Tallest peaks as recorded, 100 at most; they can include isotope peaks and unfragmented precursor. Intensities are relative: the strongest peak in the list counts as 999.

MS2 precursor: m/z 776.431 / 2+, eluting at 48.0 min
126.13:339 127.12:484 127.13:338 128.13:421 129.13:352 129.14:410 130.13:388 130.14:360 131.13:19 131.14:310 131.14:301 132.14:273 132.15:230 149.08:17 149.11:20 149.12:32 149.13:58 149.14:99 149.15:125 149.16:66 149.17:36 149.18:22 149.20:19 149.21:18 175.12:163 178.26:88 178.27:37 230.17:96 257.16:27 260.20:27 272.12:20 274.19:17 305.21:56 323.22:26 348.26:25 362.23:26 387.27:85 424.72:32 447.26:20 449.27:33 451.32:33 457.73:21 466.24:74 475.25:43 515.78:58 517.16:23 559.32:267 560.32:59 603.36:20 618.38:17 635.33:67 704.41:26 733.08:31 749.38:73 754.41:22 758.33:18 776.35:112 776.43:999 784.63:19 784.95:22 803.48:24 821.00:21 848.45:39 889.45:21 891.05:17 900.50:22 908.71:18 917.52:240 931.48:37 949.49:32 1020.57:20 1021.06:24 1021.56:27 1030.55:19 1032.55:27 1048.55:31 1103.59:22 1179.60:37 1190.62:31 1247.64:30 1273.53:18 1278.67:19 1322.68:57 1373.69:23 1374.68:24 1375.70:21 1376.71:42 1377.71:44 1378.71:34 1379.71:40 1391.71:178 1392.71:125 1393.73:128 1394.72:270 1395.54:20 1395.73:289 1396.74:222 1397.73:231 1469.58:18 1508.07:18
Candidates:
#1 (+304.21)-GSADNVTVMVVR (99%)
Matched intensity: 63% | Backbone bonds with an ion: 11 of 11 | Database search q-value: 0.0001 | Organism: Mus musculus | Neutral mass: 1550.847 Da
Identified fragments: 126.13 reporter ion, 127.12 reporter ion, 127.13 reporter ion, 128.13 reporter ion, 129.13 reporter ion, 129.14 reporter ion, 130.13 reporter ion, 130.14 reporter ion, 131.13 reporter ion, 131.14 reporter ion, 131.14 reporter ion, 132.14 reporter ion, 132.15 reporter ion, 175.12 y1, 257.16 y2-NH3, 274.19 y2, 305.21 intact tag, 362.23 b1, 449.27 b2, 603.36 y5, 635.33 b4, 704.41 y6, 749.38 b5, 776.43 parent(2+), 803.48 y7, 848.45 b6, 900.50 y8-NH3, 917.52 y8, 931.48 b7-H2O, 949.49 b7, 1020.57 a8, 1030.55 b8-H2O, 1032.55 y9, 1048.55 b8, 1103.59 y10, 1179.60 b9, 1190.62 y11, 1278.67 b10

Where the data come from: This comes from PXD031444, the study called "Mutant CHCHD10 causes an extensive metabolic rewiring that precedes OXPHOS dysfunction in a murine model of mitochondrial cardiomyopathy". The biological source of the sample is Mus musculus. Digestion: trypsin. Acquired on Orbitrap Fusion Lumos with HCD.